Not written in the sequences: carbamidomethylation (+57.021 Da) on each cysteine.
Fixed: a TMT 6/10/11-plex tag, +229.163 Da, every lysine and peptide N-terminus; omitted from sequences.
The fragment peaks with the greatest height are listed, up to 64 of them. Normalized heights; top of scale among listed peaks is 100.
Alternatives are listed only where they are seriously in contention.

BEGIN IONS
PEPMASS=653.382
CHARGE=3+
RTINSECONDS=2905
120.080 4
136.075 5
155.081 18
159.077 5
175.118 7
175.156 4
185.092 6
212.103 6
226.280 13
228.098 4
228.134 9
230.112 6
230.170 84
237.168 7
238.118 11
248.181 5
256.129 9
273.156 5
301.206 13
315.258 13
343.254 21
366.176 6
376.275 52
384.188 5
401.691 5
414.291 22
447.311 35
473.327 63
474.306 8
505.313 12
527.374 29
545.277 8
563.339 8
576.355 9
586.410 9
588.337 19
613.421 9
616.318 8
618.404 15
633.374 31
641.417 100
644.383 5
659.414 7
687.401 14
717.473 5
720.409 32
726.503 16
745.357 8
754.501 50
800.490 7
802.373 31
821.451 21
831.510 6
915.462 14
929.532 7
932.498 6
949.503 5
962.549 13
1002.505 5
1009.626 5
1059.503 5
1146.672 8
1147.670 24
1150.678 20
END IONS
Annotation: 155.08: int. PG | 159.08: int. GT | 212.10: int. TQ-18 | 228.13: int. LN | 230.11: int. TQ | 230.17: whole tag | 238.12: int. PGT-18 | 256.13: int. PGT | 301.21: b1 | 376.28: y1 | 384.19: int. PGTQ | 414.29: b2 | 447.31: y2 | 527.37: b3 | 576.36: y3 | 613.42: a4 | 633.37: y4 | 641.42: b4 | 720.41: y5 | 726.50: a5 | 754.50: b5 | 821.45: y6 | 949.50: y7 | 1009.63: b8
Putative peptide: ALLNLPGTQTSGEAK (confidence 0.99)
PTMs: only the fixed ones
Formula: C80[13C]8H150N20[15N]2O27
Calculated monoisotopic mass: 1957.1250 Da
Explained intensity: 57%
Backbone bonds with an ion: 12 of 14
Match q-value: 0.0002
Protein match: Target of EGR1 protein 1 (TOE1, Q96GM8)
Position in protein: 348-362
Precursor neutral mass: 1957.124 Da

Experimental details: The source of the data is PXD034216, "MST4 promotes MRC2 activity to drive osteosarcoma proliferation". The biological source of the sample is Homo sapiens. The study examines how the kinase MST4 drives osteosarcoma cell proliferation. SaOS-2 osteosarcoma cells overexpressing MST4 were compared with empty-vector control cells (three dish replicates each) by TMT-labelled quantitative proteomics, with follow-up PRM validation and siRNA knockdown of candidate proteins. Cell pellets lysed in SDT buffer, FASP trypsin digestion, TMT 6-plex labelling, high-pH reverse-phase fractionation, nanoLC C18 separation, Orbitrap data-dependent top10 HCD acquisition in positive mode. Conditions of this sample: strain: SaOS-2; material: osteosarcoma cells; tmt mix: MST4 overexpression and empty vector control, three replicates each. Digestion: trypsin. Peptides were fragmented with HCD and the spectra were recorded on Orbitrap Fusion.